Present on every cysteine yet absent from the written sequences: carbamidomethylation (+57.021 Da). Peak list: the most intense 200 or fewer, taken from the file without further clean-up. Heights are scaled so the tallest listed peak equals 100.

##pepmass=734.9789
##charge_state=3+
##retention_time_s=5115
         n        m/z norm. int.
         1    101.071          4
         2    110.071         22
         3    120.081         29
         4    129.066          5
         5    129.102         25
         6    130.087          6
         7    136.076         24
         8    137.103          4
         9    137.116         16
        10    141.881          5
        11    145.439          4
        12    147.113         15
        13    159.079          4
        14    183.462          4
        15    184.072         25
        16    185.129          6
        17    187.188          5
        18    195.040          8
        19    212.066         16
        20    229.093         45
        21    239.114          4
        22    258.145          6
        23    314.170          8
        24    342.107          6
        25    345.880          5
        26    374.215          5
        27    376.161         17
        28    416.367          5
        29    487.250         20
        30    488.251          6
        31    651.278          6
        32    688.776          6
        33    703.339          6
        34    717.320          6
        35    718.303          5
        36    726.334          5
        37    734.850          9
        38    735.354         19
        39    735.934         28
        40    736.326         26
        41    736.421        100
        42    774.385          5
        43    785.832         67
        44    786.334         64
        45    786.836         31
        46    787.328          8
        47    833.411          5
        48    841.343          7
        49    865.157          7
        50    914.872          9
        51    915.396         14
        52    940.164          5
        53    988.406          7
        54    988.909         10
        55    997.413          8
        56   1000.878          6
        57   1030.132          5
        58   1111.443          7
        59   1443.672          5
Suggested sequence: NNFGAEPPHQN[Deamidated]GECYPNEK, probable, 85%
Modifications: deamidation on N11
Molecular formula: C93H131N27O34S
Theoretical neutral mass: 2201.9072 Da
Precursor mass error: +3.5 ppm
Source protein: Heat shock protein 105 kDa (HSPH1, Q92598)
Protein positions: 832-850
Organism: Homo sapiens
Precursor neutral mass: 2201.915 Da
Order taken from the database: G4-E6, H9-Q10, N11-Y15, P16-E18
Fragment matches: 785.83 is y13^2, 786.33 is y13^2 M+1, 229.09 is b2, 786.84 is y13^2 M+2, 120.08 is immonium F, 129.10 is y1-18, 136.08 is immonium Y, 110.07 is immonium H, 487.25 is y4, 376.16 is b3, 212.07 is b2-17, 147.11 is y1, 1111.44 is y9, 841.34 is y14-18^2, 258.15 is y2-18, 488.25 is y4 M+1, 130.09 is y1-17, 688.78 is y11^2, 129.07 is int GA, 101.07 is immonium Q

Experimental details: Derived from Homo sapiens. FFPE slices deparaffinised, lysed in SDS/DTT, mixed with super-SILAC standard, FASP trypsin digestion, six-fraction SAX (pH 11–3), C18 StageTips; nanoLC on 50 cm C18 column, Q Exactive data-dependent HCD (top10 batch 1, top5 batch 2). Sample conditions: material: formalin-fixed paraffin-embedded tumor tissue; clinical group: diffuse large B-cell lymphoma; mixed: patient tumor and super-SILAC cell line standard; extract: tryptic peptides, strong anion exchange fractionation. Peptides were generated by digestion with trypsin. Fragmentation technique: HCD.